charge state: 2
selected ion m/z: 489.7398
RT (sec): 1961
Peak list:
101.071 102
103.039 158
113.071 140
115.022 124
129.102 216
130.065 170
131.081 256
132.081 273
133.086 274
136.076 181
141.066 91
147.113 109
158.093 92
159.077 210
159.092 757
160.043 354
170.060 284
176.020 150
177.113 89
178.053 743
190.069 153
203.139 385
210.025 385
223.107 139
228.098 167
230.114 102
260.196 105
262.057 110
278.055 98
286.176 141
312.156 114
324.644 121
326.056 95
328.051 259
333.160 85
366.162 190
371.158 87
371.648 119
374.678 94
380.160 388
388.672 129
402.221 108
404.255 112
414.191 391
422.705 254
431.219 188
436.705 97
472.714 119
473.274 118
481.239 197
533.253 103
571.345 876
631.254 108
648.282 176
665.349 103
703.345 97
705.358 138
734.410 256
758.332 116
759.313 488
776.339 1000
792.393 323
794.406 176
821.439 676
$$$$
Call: WSKMDQLA 99%
Calculated monoisotopic mass: 977.4641 Da; Backbone bonds with an ion: 5 of 7; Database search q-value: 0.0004; Species: Homo sapiens; Neutral mass: 977.465 Da; Cleavage: one end was not made by the enzyme
Interpreted peaks: Imm-Q at 101.071; Imm-W at 159.092; y2 at 203.139; b5^2 at 324.644; b6-NH3^2 at 380.160; b6^2 at 388.672; b7-NH3^2 at 436.705; b4 at 533.253; b5-NH3 at 631.254; b5 at 648.282; y6 at 705.358; b6-H2O at 758.332; b6-NH3 at 759.313; b6 at 776.339; y7 at 792.393

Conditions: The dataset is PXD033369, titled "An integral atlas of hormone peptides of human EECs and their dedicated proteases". The sample comes from Homo sapiens. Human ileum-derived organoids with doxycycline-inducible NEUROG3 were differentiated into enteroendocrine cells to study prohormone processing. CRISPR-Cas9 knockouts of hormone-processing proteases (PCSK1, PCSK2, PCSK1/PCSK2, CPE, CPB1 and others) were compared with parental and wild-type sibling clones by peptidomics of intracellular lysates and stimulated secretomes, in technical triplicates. Experimental condition: genotype: wild type. The digestion used trypsin. The measurements were made on Orbitrap Exploris 480.